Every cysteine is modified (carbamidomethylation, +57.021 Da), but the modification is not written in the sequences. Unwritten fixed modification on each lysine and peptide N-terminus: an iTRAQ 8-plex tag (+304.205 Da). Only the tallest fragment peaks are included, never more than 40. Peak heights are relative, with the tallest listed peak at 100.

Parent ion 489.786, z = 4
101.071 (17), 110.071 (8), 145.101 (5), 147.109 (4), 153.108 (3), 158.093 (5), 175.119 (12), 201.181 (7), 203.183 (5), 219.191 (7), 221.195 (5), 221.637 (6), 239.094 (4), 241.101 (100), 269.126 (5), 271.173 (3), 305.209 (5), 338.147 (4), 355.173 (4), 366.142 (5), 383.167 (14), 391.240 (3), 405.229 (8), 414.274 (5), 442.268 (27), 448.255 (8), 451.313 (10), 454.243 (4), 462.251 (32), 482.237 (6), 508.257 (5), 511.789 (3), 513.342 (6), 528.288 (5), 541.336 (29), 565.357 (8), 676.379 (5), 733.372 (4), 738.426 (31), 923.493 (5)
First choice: HVPGGGNVQIQNK
How sure: 99%
Elemental formula: C71[13C]14H142N26[15N]2O24
Share of listed intensity explained: 43%
Cleavages seen: 7 of 12
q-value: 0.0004
Observed mass: 1955.115 Da
Residues whose order the peaks leave open: P3-G6, Q9-Q11
Matched peaks: Imm-Q 101.07, Imm-H 110.07, b1^2 221.64, b2^2 271.17, whole tag 305.21, internal PGGGN 383.17, b6^2 405.23, a1 414.27, b1 442.27, y1 451.31, b7^2 462.25, b8^2 511.79, a2 513.34, b2 541.34, y2 565.36, b7 923.49

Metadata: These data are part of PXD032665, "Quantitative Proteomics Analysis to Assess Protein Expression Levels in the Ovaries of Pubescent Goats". Sample from Capra hircus. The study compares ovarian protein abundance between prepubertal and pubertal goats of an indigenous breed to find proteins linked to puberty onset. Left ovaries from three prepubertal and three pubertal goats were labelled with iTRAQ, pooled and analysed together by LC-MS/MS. Recorded for this sample: strain: Anhui white goat; material: ovary; itraq mix: prepubertal and pubertal ovaries. The digest was prepared with trypsin. Note that the instrument was Q Exactive HF.